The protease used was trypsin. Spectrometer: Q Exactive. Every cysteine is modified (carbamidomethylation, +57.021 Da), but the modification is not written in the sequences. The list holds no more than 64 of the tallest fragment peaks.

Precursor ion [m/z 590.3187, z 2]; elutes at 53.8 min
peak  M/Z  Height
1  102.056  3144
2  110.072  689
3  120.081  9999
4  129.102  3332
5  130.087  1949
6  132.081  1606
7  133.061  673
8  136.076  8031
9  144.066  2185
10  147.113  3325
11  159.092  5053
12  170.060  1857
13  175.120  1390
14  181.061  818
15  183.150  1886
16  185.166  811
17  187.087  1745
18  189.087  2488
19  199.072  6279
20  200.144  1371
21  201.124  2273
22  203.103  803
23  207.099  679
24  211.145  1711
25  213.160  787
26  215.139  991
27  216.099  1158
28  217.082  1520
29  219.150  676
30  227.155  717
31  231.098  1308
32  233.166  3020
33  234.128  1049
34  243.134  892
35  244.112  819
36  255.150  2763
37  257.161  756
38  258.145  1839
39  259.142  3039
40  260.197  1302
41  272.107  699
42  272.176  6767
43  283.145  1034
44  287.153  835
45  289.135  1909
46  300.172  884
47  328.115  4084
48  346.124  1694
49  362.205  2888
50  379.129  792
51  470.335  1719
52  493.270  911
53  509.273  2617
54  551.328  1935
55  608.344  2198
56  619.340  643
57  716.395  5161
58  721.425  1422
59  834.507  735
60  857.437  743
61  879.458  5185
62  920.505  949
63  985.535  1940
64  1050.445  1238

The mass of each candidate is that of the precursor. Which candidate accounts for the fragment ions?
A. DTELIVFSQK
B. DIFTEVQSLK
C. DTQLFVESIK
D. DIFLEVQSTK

Answer: A

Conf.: 99%
Assignments: 102.06: imm. E, 120.08: imm. F, 129.10: y1-H2O, 130.09: y1-NH3, 147.11: y1, 189.09: a2, 199.07: b2-H2O, 217.08: b2, 257.16: y2-H2O, 258.15: y2-NH3, 328.12: b3-H2O, 346.12: b3, 362.21: y3, 509.27: y4, 608.34: y5, 721.43: y6, 834.51: y7